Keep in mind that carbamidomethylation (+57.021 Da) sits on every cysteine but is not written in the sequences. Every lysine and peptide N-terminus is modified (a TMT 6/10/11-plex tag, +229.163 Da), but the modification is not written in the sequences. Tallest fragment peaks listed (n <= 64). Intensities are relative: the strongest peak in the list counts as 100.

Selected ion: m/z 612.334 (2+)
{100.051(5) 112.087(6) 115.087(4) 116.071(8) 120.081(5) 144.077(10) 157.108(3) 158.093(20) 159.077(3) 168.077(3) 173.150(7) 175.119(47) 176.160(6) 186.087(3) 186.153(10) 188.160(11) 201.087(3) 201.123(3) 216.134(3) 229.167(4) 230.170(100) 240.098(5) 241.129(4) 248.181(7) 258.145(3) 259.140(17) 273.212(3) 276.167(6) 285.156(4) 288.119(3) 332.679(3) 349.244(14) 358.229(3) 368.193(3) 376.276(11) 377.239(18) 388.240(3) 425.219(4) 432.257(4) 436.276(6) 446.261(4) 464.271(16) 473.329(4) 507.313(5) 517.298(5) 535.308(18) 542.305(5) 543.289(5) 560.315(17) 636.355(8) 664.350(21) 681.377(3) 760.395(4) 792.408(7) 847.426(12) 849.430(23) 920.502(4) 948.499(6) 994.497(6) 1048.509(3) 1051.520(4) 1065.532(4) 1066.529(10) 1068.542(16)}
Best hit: FSAEQGVTR (prob. 0.99)
From protein: Putative 3-hydroxyacyl-CoA dehydrogenase (EMIHUDRAFT_440242, R1FG06) | Protein positions: 592-600 | Organism: Emiliania huxleyi | Order taken from the database: none
Identified fragments: y1 = 175.119, y2 = 276.167, y4 = 432.257, y5 = 560.315, y7 = 760.395, y8 = 847.426, b1 = 377.239, b2 = 464.271, b3 = 535.308, b4 = 664.350, b5 = 792.408, b6 = 849.430, b7 = 948.499, y1-H2O = 157.108, y1-NH3 = 158.093, y2-NH3 = 259.140, y5-H2O = 542.305, y5-NH3 = 543.289, b2-H2O = 446.261, b3-H2O = 517.298, a1 = 349.244, a2 = 436.276, a3 = 507.313, a4 = 636.355, a7 = 920.502, internal SA = 159.077, internal QG = 186.087, internal AE = 201.087, internal VT = 201.123, internal GVT = 258.145, internal QGV = 285.156, internal SAE = 288.119, immonium R-NH3 = 112.087, immonium F = 120.081, intact tag = 230.170

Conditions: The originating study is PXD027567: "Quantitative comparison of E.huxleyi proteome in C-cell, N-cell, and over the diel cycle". Sampled organism(s): Emiliania huxleyi. The peptides come from proteins digested with trypsin. Spectra were acquired by HCD fragmentation; the instrument was Q Exactive HF.